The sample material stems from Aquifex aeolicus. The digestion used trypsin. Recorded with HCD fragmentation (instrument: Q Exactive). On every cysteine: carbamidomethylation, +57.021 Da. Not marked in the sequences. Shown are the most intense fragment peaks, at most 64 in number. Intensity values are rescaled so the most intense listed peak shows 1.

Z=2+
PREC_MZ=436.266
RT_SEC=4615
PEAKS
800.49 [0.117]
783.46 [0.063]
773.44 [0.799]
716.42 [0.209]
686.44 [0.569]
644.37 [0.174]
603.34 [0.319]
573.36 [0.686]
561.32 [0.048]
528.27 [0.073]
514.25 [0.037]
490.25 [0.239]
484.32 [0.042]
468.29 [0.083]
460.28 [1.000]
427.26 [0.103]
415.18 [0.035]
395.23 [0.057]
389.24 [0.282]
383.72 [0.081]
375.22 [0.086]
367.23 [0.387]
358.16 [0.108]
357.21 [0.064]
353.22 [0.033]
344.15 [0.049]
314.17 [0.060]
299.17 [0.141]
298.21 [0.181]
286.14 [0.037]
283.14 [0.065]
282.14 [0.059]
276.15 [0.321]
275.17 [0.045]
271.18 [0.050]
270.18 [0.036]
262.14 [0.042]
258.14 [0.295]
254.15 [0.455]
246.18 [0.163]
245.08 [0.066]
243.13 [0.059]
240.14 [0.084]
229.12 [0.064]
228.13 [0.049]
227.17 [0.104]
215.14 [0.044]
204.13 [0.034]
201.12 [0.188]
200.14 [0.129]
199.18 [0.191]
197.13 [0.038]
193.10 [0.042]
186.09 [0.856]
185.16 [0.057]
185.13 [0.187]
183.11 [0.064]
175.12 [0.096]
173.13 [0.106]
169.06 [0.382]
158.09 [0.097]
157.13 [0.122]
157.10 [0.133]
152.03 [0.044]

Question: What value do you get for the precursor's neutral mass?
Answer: That works out to 870.517 Da: (m/z − 1.00728) × 2.

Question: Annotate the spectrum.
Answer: 276.15: y2, 389.24: y3, 460.28: y4, 573.36: y5, 686.44: y6, 800.49: y7, 186.09: b2, 299.17: b3, 258.14: y2-H2O, 783.46: y7-NH3, 169.06: b2-NH3, 282.14: b3-NH3, 395.23: b4-NH3, 158.09: a2, 271.18: a3, 427.26: parent-H2O^2+, 157.13: internal-LA-CO, 185.13: internal-LA, 199.18: internal-LL-CO, 200.14: internal-NL-CO, 215.14: internal-LE-CO, 227.17: internal-LL, 228.13: internal-NL, 243.13: internal-LE, 298.21: internal-LLA, 314.17: internal-ALE

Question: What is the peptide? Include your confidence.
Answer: ANLLALEK, probability 0.99
Further peaks fit a co-eluting peptide: VGLIDEVK [z=2] - 157.10: b2, 246.18: y2, 270.18: b3, 375.22: y3, 490.25: y4, 603.34: y5, 716.42: y6, 773.44: y7